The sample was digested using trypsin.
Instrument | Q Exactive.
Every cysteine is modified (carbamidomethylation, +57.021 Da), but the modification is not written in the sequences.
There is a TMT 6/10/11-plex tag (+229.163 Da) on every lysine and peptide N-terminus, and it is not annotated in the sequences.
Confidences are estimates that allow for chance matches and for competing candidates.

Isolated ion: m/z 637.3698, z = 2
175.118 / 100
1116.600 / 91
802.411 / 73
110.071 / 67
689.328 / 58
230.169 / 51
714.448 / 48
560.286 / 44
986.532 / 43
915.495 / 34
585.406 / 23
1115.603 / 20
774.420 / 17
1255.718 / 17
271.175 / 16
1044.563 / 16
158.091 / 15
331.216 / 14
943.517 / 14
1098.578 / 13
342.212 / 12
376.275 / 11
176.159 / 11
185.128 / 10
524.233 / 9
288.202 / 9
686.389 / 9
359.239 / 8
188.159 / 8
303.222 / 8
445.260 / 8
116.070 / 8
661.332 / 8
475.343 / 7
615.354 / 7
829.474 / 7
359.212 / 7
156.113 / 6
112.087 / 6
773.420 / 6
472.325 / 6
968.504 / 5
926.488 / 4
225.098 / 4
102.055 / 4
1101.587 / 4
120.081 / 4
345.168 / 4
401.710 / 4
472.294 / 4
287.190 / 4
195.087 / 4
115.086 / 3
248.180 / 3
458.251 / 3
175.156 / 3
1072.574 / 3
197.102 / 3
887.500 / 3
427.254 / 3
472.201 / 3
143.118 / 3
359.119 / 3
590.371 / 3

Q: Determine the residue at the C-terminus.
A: Arginine, R.

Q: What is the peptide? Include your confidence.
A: TNDEIIAIR [very strong, 99%]

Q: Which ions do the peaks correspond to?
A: 175.12: y1, 288.20: y2, 359.24: y3, 472.33: y4, 585.41: y5, 714.45: y6, 829.47: y7, 943.52: y8, 331.22: b1, 445.26: b2, 560.29: b3, 689.33: b4, 802.41: b5, 915.50: b6, 986.53: b7, 158.09: y1-17, 271.18: y2-17, 342.21: y3-17, 926.49: y8-17, 303.22: a1, 661.33: a4, 774.42: a5, 887.50: a6, 185.13: int(IA), 359.12: int(NDE), 427.25: int(EIIA), 472.20: int(NDEI), 102.06: E immonium, 112.09: R-17 immonium, 230.17: intact tag